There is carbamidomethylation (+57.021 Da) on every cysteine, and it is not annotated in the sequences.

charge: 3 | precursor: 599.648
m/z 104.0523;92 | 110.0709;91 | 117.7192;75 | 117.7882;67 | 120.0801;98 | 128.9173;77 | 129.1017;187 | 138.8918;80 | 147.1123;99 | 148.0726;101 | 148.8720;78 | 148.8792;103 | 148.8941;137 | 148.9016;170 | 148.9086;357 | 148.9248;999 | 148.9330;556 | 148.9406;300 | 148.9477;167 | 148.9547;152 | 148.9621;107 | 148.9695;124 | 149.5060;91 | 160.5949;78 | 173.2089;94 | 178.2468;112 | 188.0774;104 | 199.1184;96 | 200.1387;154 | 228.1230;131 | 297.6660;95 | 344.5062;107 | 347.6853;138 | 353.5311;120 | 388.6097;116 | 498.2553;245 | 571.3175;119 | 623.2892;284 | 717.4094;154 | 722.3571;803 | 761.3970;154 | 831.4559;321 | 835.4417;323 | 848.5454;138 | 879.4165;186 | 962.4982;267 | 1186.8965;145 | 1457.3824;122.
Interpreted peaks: 147.1123 (y1 +K), 717.4094 (y6), 831.4559 (y7 +N), 962.4982 (y8 +M), 623.2892 (b6), 722.3571 (b7 +V), 835.4417 (b8 +I), 761.3970 (b14++), 129.1017 (y1-H2O), 104.0523 (imm M), 110.0709 (imm H)
Possible identities:
* SGNHVQVIMNAEKLEK: high
PTMs: none
Molecular formula: C76H129N23O25S
Monoisotopic mass: 1795.9251 Da
Backbone bonds with an ion: 7 of 15
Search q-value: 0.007
Observed mass: 1795.922 Da

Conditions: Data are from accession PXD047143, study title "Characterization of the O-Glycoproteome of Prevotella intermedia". The sample analysed here came from Prevotella intermedia ATCC 25611 = DSM 20706. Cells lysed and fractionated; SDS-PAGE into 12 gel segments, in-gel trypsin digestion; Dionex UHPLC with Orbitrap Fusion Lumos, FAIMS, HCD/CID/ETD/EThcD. Sample details: strain: ATCC 25611. Proteolysis: trypsin. The instrument used was Orbitrap Fusion Lumos.